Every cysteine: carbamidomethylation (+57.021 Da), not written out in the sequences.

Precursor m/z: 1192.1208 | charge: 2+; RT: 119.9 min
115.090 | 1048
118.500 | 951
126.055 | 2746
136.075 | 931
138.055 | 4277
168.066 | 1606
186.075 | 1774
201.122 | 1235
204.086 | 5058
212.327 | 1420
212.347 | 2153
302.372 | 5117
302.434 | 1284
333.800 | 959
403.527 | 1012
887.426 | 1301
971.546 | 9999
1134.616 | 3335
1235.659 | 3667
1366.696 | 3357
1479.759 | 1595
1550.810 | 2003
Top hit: VSAQGYNLALMTYPGNTGLLATK
Reliability: 0.90
Modifications: none; Neutral mass: 2382.227 Da; Stretches of unproven order: V1-L8, P14-K23
Peak assignments: 136.075 (immonium Y); 887.426 (b(9)-NH3); 971.546 (y(10)); 1134.616 (y(11)); 1235.659 (y(12)); 1366.696 (y(13)); 1479.759 (y(14)); 1550.810 (y(15))

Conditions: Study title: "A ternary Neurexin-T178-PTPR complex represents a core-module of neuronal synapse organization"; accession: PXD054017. The study's record names Mus musculus and Rattus norvegicus. The sample: material: brain membrane fraction; treatment: none (input membranes); method: Q Exactive HF-X, HCD top25. The protein sample was treated with trypsin for digestion. Ions fragmented via HCD.